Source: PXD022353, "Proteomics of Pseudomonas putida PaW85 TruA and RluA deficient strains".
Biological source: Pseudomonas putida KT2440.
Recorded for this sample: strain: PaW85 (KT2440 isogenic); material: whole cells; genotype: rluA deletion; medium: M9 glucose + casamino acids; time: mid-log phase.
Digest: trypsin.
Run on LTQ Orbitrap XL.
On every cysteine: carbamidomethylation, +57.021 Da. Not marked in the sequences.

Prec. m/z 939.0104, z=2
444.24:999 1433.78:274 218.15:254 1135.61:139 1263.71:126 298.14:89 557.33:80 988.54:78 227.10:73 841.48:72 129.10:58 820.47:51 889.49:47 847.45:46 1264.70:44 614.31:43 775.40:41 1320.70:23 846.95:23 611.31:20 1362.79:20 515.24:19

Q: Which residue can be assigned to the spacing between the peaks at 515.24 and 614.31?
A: Observed 99.07, residue mass 99.07, matched to valine (V).

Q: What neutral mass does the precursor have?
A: 1876.006 Da, the result of (m/z minus 1.00728) times 2.

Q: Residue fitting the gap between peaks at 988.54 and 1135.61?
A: A gap of 147.07 fits phenylalanine (F), residue mass 147.07.

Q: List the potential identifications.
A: ALGSGEVKFFGQVLPEAK
Conf.: confident

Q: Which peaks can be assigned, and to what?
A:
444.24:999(y4) 1433.78:274(b14) 218.15:254(y2) 1135.61:139(y10) 1263.71:126(y11) 298.14:89(int PEA) 557.33:80(y5) 988.54:78(y9) 227.10:73(int PE) 841.48:72(y8) 129.10:58(y1-H2O) 820.47:51(?) 889.49:47(b9) 847.45:46(y16^2 iso1) 1264.70:44(?) 614.31:43(b7) 775.40:41(?) 1320.70:23(b13) 846.95:23(y16^2) 611.31:20(b12^2) 1362.79:20(y12) 515.24:19(b6)